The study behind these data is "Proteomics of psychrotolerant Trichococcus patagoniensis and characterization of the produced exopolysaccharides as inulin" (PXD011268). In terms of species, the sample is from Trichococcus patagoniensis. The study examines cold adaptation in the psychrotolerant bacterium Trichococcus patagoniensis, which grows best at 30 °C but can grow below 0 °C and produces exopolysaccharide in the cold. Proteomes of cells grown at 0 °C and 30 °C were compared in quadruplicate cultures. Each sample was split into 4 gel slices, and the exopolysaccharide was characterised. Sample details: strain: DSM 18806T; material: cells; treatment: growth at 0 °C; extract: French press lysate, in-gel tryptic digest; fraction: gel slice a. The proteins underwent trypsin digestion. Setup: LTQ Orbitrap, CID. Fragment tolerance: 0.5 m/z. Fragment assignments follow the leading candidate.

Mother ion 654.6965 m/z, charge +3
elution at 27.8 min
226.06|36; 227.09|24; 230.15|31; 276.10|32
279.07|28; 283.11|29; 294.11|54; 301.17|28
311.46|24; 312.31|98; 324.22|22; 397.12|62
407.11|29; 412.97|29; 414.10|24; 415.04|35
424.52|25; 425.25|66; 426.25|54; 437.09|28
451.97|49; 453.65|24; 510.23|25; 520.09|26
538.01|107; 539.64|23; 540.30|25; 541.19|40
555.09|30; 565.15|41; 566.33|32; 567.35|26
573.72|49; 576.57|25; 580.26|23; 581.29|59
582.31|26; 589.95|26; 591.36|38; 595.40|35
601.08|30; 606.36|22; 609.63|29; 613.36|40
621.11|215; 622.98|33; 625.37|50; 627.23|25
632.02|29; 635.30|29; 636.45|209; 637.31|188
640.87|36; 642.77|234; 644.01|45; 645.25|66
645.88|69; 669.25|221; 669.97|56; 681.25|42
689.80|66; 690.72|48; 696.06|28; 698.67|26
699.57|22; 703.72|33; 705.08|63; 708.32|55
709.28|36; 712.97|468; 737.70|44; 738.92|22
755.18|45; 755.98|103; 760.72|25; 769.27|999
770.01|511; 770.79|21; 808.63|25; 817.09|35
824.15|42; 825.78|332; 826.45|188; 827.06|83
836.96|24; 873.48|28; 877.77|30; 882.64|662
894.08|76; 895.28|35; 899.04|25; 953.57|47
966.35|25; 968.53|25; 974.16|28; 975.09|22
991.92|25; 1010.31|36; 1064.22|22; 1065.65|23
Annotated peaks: 636.45: y5; 669.25: y12^2+; 712.97: y13^2+ +S; 769.27: y14^2+ +I; 825.78: y15^2+ +I; 882.64: y16^2+ +L; 621.11: y17^3+ +P; 312.31: b3 +TPL; 425.25: b4 +I; 625.37: b6 +IS; 755.98: b15^2+
Match: TPLIISGQAEKSTALYNR (prob. 0.99)
Mass error: +4.8 ppm
Cleavages seen: 8 of 17
Protein: Protein translocase subunit SecA (secA, A0A2T5IMH3)
Protein's organism: Trichococcus patagoniensis
Order taken from the database: G7-T13, A14-L15, Y16-R18